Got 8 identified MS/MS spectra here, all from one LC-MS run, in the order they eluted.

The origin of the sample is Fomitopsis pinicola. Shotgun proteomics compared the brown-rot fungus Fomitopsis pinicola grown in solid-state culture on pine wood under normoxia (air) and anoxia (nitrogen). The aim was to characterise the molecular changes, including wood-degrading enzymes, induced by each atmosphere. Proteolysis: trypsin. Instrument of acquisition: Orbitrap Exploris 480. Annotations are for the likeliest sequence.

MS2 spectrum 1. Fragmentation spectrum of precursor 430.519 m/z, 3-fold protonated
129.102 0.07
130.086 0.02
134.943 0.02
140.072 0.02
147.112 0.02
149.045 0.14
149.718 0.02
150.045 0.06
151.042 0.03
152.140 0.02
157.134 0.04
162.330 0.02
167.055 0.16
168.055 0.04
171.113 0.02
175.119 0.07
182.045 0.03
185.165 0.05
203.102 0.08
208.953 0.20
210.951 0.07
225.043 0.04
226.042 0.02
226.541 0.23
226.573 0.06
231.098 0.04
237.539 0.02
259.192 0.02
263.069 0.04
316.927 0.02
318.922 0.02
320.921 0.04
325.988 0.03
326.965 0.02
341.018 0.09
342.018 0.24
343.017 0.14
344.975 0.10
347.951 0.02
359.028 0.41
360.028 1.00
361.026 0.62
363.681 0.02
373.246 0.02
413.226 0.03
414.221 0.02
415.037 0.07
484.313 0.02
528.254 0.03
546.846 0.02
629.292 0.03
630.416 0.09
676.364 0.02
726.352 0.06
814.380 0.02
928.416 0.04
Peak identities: 175.12 y1 | 413.23 y3 | 528.25 y4 | 629.29 y5 | 726.35 y6 | 363.68 y6^2 | 928.42 y8
Hits:
  VDM[+15.9949]DSPTDTHR | 0.90
Calculated monoisotopic mass: 1288.5354 Da
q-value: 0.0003

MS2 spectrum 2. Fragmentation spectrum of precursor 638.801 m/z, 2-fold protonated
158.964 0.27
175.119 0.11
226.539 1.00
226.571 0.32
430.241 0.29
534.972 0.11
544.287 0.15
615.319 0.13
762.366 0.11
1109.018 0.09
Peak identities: 175.12 y1 | 430.24 y4 | 544.29 y5 | 615.32 y6 | 762.37 y7
Hits:
  ETGLNM[+15.9949]ANPASR | 0.90
Calculated monoisotopic mass: 1275.5877 Da
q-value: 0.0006

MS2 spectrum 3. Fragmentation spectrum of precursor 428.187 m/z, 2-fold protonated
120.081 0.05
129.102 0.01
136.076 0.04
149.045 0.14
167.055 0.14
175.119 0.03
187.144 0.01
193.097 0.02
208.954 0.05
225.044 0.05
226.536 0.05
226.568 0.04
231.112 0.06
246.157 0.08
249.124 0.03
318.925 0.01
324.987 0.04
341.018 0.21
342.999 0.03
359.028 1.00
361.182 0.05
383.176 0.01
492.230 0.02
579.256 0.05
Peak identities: 175.12 y1 | 246.16 y2 | 361.18 y3 | 579.26 y5 | 249.12 a2 | 120.08 immonium F
Hits:
  EFSMDAR | 0.90
Calculated monoisotopic mass: 854.3593 Da
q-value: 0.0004

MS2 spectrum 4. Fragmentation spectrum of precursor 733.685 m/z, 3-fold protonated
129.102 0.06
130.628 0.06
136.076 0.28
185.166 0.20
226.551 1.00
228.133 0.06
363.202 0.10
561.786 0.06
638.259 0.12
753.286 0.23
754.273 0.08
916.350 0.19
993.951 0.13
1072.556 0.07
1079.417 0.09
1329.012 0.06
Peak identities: 363.20 y3 | 638.26 y5 | 753.29 y6 | 916.35 y7 | 1079.42 y8 | 993.95 y17^2 | 185.17 a2 | 136.08 immonium Y
Hits:
  LVPPVKDSLGNYYDC[+57.0215]DSTR | 0.90
Calculated monoisotopic mass: 2198.0314 Da
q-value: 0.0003

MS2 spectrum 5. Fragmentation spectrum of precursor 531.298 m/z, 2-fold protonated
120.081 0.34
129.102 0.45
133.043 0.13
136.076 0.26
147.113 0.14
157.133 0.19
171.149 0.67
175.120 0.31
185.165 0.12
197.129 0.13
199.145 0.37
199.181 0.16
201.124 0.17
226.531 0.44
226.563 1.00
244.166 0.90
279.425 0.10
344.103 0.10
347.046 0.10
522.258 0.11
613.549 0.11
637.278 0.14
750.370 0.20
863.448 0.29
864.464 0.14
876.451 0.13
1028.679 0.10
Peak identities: 147.11 y1 | 244.17 y2 | 522.26 y4 | 637.28 y5 | 750.37 y6 | 863.45 y7 | 199.15 b2 | 129.10 y1-18 | 171.15 a2 | 136.08 immonium Y
Hits:
  VVILDYDPK | 0.99
Calculated monoisotopic mass: 1060.5805 Da
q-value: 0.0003

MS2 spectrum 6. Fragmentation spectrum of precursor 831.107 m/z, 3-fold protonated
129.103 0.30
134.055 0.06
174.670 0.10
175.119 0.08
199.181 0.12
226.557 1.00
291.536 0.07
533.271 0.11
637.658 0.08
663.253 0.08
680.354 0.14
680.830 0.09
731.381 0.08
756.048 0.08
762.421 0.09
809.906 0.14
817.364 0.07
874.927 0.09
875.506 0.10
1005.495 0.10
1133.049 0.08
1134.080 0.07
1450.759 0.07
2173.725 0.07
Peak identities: 175.12 y1 | 533.27 y5 | 762.42 y7 | 875.51 y8 | 680.35 y13^2 | 809.91 y16^2 | 199.18 a2
Hits:
  LIKEFLESATGPDNTLTKGDVSR | 0.90
Calculated monoisotopic mass: 2490.2966 Da
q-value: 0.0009

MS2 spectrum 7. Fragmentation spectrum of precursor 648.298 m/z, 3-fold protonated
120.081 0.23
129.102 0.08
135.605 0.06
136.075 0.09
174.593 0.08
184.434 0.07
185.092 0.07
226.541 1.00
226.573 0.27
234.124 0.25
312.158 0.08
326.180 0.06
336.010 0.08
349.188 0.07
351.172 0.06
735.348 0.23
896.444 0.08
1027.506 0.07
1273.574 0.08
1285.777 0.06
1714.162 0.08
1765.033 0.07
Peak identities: 896.44 y8 | 1027.51 y9 | 1273.57 y11 | 735.35 y13^2 | 234.12 a2 | 312.16 internal DPV | 120.08 immonium F
Hits:
  NFPDPVDMMHDVEAIGR | 0.90
Calculated monoisotopic mass: 1941.8713 Da
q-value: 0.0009

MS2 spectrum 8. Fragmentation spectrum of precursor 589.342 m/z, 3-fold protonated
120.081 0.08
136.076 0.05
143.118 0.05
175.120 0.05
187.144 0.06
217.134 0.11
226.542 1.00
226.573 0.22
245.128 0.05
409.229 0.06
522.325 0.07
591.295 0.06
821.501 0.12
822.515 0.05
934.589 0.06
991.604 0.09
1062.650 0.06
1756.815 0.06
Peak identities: 175.12 y1 | 409.23 y3 | 522.33 y4 | 821.50 y7 | 934.59 y8 | 991.60 y9 | 1062.65 y10 | 591.30 internal PFFAAG | 120.08 immonium F
Hits:
  GALPFFAAGISLVIHPR | 0.90
Calculated monoisotopic mass: 1765.0039 Da
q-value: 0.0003